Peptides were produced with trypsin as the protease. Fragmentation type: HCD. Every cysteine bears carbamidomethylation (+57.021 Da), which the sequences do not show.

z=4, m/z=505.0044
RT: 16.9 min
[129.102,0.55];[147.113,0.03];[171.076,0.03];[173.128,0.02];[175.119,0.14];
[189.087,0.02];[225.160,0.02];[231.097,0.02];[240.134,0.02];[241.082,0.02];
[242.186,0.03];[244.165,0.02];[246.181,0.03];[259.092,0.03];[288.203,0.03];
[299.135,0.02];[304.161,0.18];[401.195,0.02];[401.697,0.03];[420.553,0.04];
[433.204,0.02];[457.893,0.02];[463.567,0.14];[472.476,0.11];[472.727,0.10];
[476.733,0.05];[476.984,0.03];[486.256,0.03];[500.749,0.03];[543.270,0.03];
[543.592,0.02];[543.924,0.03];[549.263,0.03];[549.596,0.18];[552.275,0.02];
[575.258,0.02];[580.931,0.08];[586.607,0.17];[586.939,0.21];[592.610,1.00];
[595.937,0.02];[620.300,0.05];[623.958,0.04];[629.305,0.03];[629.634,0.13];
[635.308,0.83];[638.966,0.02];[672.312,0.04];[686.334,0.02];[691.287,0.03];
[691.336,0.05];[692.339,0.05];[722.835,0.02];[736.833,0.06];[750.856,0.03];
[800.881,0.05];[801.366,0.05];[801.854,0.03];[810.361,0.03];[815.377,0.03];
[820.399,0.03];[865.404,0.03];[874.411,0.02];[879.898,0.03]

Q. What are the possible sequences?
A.
1) LKEEEERQKREEEER | 0.99

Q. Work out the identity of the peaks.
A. y1+ 175.119, y2+ 304.161, y3+ 433.204, y5+ 691.287, y8++ 552.275, y9+++ 420.553, y10+++ 463.567, y12+++ 549.596, y13+++ 592.610, y14+++ 635.308, y14++++ 476.733, b2+ 242.186, y8-H2O++ 543.270, y10-NH3++ 686.334, y11-NH3++ 750.856, y12-NH3++ 815.377, y13-NH3++ 879.898, b2-NH3+ 225.160, prec-NH3++++ 500.749, EE-CO internal 231.097, EE-H2O internal 241.082, EE internal 259.092, y14++++ isotope 476.984